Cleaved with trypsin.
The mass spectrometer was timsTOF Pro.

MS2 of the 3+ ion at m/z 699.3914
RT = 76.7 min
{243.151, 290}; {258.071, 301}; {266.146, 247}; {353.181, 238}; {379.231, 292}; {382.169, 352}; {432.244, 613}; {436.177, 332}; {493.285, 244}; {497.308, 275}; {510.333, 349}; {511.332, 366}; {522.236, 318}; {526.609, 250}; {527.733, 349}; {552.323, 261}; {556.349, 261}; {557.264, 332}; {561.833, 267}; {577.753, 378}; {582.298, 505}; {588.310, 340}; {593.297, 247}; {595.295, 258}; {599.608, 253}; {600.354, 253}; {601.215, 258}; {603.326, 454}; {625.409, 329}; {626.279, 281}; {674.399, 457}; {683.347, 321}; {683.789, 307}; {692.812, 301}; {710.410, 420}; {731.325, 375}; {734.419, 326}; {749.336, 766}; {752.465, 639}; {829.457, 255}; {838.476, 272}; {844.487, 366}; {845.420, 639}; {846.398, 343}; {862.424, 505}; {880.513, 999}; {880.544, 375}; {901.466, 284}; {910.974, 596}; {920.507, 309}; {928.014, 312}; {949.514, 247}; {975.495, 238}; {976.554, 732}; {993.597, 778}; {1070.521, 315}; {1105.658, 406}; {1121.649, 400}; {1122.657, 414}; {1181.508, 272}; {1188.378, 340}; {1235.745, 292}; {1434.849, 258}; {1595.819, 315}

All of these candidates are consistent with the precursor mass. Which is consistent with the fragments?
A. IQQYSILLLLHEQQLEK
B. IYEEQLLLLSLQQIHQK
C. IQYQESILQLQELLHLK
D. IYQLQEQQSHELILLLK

IQYQESILQLQELLHLK, candidate C.

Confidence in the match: confident
Assigned peaks: 510.333 -> y4+, 752.465 -> y6+, 880.513 -> y7+, 993.597 -> y8+, 497.308 -> y8++, 1121.649 -> y9+, 1434.849 -> y12+, 928.014 -> y15++, 749.336 -> b6+, 862.424 -> b7+, 975.495 -> b8+, 432.244 -> y7-NH3++, 976.554 -> y8-NH3+, 552.323 -> y9-H2O++, 731.325 -> b6-H2O+, 1122.657 -> y9+ isotope